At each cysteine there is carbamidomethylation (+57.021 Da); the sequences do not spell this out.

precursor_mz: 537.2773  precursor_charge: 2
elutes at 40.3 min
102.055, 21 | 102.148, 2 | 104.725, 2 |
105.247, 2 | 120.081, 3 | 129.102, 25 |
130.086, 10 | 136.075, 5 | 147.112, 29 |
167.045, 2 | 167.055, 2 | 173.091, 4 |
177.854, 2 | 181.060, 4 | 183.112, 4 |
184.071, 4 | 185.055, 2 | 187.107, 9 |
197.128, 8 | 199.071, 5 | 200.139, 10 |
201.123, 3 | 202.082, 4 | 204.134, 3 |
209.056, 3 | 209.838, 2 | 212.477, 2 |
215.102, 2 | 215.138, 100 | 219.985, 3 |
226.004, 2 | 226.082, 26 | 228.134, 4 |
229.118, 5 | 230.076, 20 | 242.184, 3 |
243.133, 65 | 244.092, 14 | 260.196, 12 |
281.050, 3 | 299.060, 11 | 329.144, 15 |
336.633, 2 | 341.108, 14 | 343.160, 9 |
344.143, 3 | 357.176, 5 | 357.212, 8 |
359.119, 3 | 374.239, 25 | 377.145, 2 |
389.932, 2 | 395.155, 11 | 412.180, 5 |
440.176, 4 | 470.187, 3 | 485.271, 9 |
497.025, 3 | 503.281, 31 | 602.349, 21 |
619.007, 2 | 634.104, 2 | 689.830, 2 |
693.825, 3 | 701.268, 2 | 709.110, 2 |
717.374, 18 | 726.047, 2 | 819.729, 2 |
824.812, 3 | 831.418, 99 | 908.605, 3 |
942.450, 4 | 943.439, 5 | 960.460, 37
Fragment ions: 147.11 y1 +K; 260.20 y2 +L; 374.24 y3 +N; 503.28 y4 +E; 602.35 y5 +V; 717.37 y6 +D; 831.42 y7 +N; 960.46 y8 +E; 243.13 b2 +IE; 357.18 b3 +N; 129.10 y1-H2O; 130.09 y1-NH3; 242.18 y2-H2O; 357.21 y3-NH3; 485.27 y4-H2O; 942.45 y8-H2O; 943.44 y8-NH3; 215.14 a2; 187.11 internal-DV-CO; 200.14 internal-NL-CO; 201.12 internal-VE-CO; 202.08 internal-ND-CO; 215.10 internal-DV; 226.08 internal-EN-H2O; 228.13 internal-NL; 229.12 internal-VE; 230.08 internal-ND; 244.09 internal-EN; 329.14 internal-NDV; 341.11 internal-END-H2O; 343.16 internal-VEN; 344.14 internal-DVE; 359.12 internal-END; 102.06 imm E
Sequence: IENDVENLK
Confidence: confident, 99%
Other possibilities: none in contention
Mods: none
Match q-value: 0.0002
Order not fixed by the main ion series: none

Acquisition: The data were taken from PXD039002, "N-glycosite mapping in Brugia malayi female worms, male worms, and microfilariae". Sample: Brugia malayi. Recorded for this sample: material: whole worms; time: adult female; treatment: PNGase F deglycosylation in 18O water; extract: total tryptic peptides (no enrichment). Peptides were produced with trypsin as the protease. The peptide ions were fragmented by HCD; the mass spectrometer was Q Exactive.